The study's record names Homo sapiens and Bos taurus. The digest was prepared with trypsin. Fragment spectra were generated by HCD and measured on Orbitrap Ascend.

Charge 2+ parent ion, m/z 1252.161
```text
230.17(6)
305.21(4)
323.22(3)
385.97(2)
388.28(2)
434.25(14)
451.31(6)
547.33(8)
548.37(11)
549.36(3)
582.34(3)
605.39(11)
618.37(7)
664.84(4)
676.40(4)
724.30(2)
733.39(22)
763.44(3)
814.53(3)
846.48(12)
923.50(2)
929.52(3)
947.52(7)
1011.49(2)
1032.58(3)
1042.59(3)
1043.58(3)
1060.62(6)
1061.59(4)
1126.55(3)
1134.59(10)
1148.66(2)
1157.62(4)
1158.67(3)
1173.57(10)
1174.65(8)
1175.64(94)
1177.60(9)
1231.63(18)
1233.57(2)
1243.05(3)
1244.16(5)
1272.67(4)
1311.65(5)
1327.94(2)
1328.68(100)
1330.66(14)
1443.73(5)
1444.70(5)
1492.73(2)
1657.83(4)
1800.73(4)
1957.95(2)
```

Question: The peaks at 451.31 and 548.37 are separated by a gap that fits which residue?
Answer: Here the gap is 97.06, a match for proline (P) with its residue mass of 97.05.

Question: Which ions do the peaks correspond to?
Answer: y1 at 451.31 | y2 at 548.37 | y3 at 605.39 | y5 at 763.44 | y6 at 923.50 | y8 at 1134.59 | y9 at 1231.63 | y10 at 1328.68 | y10++ at 664.84 | y11 at 1443.73 | y13 at 1657.83 | b1 at 434.25 | b2 at 547.33 | b3 at 618.37 | b4 at 733.39 | b5 at 846.48 | b6 at 947.52 | b7 at 1060.62 | b8 at 1175.64 | b9 at 1272.67 | y10-NH3 at 1311.65 | b6-H2O at 929.52 | b7-H2O at 1042.59 | b8-H2O at 1157.62 | cleaved tag at 305.21

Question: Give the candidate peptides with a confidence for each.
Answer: [TMTpro]-ELADITLDPPPNC[Carbamidomethyl]SAGPK[TMTpro] (confident)

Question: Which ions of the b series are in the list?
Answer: b1, b2, b3, b4, b5, b6, b7, b8 and b9.

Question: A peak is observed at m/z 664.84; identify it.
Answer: Assignment for m/z 664.84: y10++, i.e. the last 10 residues (PPPNCSAGPK), charge 2+.

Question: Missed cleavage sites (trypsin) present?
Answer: No site was missed.